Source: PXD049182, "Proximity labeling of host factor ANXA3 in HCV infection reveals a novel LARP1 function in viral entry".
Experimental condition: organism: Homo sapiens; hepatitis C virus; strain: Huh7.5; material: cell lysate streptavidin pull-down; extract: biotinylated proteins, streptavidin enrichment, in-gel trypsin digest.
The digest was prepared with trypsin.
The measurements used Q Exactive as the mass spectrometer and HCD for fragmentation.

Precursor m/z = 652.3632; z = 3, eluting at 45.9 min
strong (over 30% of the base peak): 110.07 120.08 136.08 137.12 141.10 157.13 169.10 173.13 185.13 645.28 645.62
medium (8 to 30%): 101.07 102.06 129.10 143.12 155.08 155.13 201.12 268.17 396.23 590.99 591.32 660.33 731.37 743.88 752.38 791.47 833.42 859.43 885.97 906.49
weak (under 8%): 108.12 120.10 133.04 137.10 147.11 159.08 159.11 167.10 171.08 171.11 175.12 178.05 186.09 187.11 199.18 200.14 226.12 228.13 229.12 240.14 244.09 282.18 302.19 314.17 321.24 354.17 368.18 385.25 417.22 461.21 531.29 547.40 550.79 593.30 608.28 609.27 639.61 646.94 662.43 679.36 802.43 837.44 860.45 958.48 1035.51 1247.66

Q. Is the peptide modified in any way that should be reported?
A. Yes, list a heavy SILAC label on R16 and a heavy SILAC label on K17.

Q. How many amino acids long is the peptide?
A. 17 residues in total.

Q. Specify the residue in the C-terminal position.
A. K, that is, lysine.

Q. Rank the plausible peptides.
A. ALPAVQQNNLDEDLIR[Label:13C(6)15N(4)]K[Label:13C(6)15N(2)] (0.99)

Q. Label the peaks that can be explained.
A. 101.07 imm(Q), 102.06 imm(E), 137.12 y(1)-H2O, 155.13 y(1), 157.13 a(2), 185.13 b(2), 268.17 internal-PAV, 282.18 b(3), 321.24 y(2), 547.40 y(4), 590.99 y(15)(3+), 591.32 y(15)(3+) iso1, 662.43 y(5), 679.36 y(11)-H2O(2+), 743.88 y(12)-NH3(2+), 791.47 y(6), 837.44 y(14)(2+), 885.97 y(15)(2+), 906.49 y(7), 1247.66 y(10)